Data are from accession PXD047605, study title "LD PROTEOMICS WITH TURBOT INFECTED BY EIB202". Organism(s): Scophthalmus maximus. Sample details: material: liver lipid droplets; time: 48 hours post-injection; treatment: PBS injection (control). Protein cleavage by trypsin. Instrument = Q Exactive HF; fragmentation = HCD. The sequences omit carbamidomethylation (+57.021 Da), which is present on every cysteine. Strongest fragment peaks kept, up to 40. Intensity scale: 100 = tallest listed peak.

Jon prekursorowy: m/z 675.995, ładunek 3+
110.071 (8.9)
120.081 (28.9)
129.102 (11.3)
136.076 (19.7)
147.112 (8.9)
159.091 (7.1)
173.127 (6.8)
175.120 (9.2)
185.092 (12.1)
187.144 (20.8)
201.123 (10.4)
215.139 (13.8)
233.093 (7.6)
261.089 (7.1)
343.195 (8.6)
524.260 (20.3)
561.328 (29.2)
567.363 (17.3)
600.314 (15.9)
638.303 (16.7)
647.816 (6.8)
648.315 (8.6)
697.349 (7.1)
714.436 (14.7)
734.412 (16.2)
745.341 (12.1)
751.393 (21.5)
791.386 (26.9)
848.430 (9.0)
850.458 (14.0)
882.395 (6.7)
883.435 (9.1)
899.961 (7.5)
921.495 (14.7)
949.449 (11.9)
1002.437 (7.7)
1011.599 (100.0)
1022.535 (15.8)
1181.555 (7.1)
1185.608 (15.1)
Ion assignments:
H immonium: 110.071
y1-H2O: 129.102
y1: 147.112
a2: 233.093
b2: 261.089
y11(2+): 647.816
y11(2+) iso1: 648.315
y12(2+): 697.349
y6: 745.341
y14(2+): 791.386
y7: 882.395
y16(2+): 883.435
y10: 1181.555
Best match: EMALGMVIGELHPDDRDK
Confidence: 90%
Calculated mass: 2024.9659 Da
Bond coverage: 8 of 17
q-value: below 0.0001
Neutral mass: 2024.963 Da